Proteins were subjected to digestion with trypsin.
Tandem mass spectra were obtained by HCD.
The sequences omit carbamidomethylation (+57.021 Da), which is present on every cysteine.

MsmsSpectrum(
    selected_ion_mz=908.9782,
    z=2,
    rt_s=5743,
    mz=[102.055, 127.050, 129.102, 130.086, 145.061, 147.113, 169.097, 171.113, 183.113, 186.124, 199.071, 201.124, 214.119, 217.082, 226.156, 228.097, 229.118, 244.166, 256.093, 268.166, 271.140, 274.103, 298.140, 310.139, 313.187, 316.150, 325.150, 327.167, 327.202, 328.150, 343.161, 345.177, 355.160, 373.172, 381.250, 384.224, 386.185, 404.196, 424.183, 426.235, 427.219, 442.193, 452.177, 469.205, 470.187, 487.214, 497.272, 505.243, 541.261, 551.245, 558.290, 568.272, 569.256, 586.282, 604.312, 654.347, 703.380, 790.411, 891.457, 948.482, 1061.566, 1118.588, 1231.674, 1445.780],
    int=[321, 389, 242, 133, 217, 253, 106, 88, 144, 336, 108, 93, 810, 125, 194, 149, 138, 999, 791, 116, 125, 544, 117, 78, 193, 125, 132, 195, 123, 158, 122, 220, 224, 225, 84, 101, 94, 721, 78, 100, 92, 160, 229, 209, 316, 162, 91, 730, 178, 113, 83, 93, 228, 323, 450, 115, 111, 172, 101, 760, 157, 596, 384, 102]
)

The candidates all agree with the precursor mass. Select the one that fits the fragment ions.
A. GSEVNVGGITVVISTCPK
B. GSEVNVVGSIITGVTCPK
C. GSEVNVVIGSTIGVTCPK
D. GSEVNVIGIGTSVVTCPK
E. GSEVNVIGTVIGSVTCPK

Chosen: D (GSEVNVIGIGTSVVTCPK). A count of matched b and y ions gives 10 for A, 11 for B, 11 for C, 17 for D and 13 for E.

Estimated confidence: secure
Labelled peaks: 102.055 -> imm. E; 127.050 -> b2-H2O; 129.102 -> y1-H2O; 130.086 -> y1-NH3; 145.061 -> b2; 147.113 -> y1; 171.113 -> int. IG; 183.113 -> int. VT-H2O; 186.124 -> int. VN-CO; 199.071 -> int. SE-H2O; 201.124 -> int. VT; 214.119 -> int. VN; 217.082 -> int. SE; 226.156 -> y2-H2O; 229.118 -> int. EV; 244.166 -> y2; 256.093 -> b3-H2O; 274.103 -> b3; 298.140 -> int. SEV-H2O; 313.187 -> int. VNV; 316.150 -> int. SEV; 325.150 -> int. EVN-H2O; 327.202 -> int. NVI; 343.161 -> int. EVN; 345.177 -> a4; 355.160 -> b4-H2O; 373.172 -> b4; 384.224 -> int. NVIG; 386.185 -> y3-H2O; 404.196 -> y3; 469.205 -> b5-H2O; 470.187 -> b5-NH3; 487.214 -> b5; 505.243 -> y4; 558.290 -> a6; 568.272 -> b6-H2O; 569.256 -> b6-NH3; 586.282 -> b6; 604.312 -> y5; 703.380 -> y6; 790.411 -> y7; 891.457 -> y8; 948.482 -> y9; 1061.566 -> y10; 1118.588 -> y11; 1231.674 -> y12